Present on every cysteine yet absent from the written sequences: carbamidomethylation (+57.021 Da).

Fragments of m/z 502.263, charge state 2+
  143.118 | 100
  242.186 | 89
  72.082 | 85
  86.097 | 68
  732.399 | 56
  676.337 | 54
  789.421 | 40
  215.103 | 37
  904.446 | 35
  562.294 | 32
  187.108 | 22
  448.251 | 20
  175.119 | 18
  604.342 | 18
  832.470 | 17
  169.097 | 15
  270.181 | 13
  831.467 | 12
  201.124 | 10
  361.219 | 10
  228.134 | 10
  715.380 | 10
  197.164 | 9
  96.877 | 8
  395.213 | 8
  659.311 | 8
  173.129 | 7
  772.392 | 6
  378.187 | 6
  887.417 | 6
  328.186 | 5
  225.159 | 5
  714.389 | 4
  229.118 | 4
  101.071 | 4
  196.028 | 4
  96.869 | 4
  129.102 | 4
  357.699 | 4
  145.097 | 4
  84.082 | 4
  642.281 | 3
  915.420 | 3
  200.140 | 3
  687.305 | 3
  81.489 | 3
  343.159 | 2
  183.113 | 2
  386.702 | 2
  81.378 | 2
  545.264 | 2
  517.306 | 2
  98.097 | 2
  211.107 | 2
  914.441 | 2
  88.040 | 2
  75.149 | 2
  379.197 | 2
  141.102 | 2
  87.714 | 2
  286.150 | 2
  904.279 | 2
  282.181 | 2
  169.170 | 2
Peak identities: 175.119 (y1 +R), 361.219 (y3 +SV), 448.251 (y4 +S), 562.294 (y5 +N), 676.337 (y6 +N), 789.421 (y7 +L), 395.213 (y7(2+)), 904.446 (y8 +D), 215.103 (b2 +VD), 328.186 (b3 +L), 545.264 (y5-NH3), 659.311 (y6-NH3), 772.392 (y7-NH3), 386.702 (y7-NH3(2+)), 887.417 (y8-NH3), 187.108 (a2), 200.140 (internal LN-CO), 201.124 (internal DL-CO), 228.134 (internal LN), 229.118 (internal DL), 343.159 (internal DLN), 72.082 (imm. V), 86.097 (imm. L/I), 88.040 (imm. D)
Proposed sequence: VDLNNSSVR
How sure: 0.99
Other candidates: none
Molecular formula: C40H70N14O16 | Backbone bonds with an ion: 7 of 8 | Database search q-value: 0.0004 | Neutral mass: 1002.511 Da | Residues the ladder does not order: S7-V8

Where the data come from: Experimental condition: organism: Synechococcus; treatment: cyanophage infection. Peptides were produced with trypsin as the protease. Instrument: Q Exactive; fragmentation: HCD.